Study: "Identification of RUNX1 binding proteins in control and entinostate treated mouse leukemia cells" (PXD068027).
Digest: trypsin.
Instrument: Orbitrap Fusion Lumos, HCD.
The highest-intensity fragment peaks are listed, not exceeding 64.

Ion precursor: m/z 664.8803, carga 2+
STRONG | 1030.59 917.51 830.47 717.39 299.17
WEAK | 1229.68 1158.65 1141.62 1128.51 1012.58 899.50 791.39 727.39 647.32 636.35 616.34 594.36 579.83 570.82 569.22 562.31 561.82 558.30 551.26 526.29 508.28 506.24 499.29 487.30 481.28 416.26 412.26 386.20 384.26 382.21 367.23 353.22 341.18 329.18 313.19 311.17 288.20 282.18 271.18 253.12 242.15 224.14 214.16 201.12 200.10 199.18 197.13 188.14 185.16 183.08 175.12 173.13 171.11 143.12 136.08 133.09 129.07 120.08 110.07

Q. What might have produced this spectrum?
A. VAQLSLTEAQLR (secure, 99%)

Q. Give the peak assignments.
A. 917.51 = y8 | 1030.59 = y9 | 717.39 = y6 | 299.17 = b3 | 830.47 = y7 | 570.82 = y10-H2O++ | 616.34 = y5 | 487.30 = y4 | 171.11 = b2 | 200.10 = internal-AQ | 1158.65 = y10 | 143.12 = a2 | 214.16 = internal-QL-CO | 899.50 = y8-H2O | 242.15 = internal-QL | 175.12 = y1 | 173.13 = internal-LS-CO | 412.26 = b4 | 288.20 = y2 | 313.19 = internal-AQL | 481.28 = b5-H2O | 416.26 = y3 | 1141.62 = y10-NH3 | 201.12 = internal-LS | 1229.68 = y11 | 499.29 = b5 | 1012.58 = y9-H2O | 384.26 = a4 | 594.36 = b6-H2O | 311.17 = internal-QLS-H2O | 271.18 = a3 | 579.83 = y10++ | 329.18 = internal-QLS

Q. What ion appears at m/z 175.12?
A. The annotation at m/z 175.12 is y1, which stands for the last residue (R), charge 1+.